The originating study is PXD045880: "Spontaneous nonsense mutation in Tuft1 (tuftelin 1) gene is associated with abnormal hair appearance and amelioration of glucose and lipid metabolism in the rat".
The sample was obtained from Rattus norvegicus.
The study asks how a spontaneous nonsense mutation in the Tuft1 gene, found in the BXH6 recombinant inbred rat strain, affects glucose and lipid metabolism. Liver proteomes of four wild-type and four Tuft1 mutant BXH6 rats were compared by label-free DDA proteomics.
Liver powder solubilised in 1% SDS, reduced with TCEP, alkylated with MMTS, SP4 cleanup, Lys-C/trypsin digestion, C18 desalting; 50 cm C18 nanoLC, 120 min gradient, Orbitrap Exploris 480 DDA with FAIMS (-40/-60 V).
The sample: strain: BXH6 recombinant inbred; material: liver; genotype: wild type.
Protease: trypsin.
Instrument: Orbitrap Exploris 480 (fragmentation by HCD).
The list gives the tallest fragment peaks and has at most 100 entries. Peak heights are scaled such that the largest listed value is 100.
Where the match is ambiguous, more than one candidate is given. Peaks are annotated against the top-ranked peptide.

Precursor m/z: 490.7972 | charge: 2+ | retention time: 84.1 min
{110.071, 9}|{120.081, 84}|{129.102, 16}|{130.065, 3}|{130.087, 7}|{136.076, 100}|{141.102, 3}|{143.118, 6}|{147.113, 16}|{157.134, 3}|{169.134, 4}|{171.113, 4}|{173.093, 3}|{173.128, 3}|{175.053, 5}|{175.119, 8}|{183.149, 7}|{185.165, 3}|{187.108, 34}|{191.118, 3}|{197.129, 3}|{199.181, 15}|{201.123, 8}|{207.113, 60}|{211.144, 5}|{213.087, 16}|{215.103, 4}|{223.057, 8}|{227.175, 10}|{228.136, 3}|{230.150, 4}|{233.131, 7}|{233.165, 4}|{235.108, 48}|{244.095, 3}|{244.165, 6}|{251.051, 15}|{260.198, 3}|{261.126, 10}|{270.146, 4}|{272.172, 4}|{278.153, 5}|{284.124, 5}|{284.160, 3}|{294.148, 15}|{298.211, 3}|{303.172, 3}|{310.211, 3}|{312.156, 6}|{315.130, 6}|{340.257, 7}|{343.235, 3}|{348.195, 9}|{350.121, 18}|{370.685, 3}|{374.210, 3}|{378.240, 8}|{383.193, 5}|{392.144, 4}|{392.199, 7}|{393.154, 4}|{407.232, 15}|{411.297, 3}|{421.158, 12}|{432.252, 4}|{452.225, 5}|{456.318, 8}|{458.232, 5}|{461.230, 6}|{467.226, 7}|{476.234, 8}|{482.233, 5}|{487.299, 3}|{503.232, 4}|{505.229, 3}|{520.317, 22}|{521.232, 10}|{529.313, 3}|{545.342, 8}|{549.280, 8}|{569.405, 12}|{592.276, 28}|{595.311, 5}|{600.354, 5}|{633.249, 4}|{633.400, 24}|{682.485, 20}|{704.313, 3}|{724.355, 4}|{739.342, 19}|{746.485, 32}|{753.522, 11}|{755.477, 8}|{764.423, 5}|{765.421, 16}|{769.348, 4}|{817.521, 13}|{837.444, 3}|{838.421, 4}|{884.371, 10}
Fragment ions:
y(1)-H2O+: 129.102
y(1)-NH3+: 130.087
Y immonium: 136.076
y(1)+: 147.113
a(2)+: 207.113
y(2)-CH4SO+: 230.150
b(2)+: 235.108
y(2)+: 294.148
internal-ALL: 298.211
internal-LLL: 340.257
y(3)-CH4SO+: 343.235
b(3)+: 348.195
internal-LLM[+15.9949]: 374.210
y(3)+: 407.232
internal-ALLL: 411.297
y(4)-CH4SO+: 456.318
y(4)+: 520.317
y(5)-CH4SO+: 569.405
y(5)+: 633.400
y(6)-CH4SO+: 682.485
y(6)+: 746.485
y(7)-CH4SO+: 753.522
y(7)+: 817.521
Proposed peptide: YALLLLM[+15.9949]K, probability 99%
Modified residues: oxidation on M7; Intensity explained: 43%; Bonds covered: 7 of 7; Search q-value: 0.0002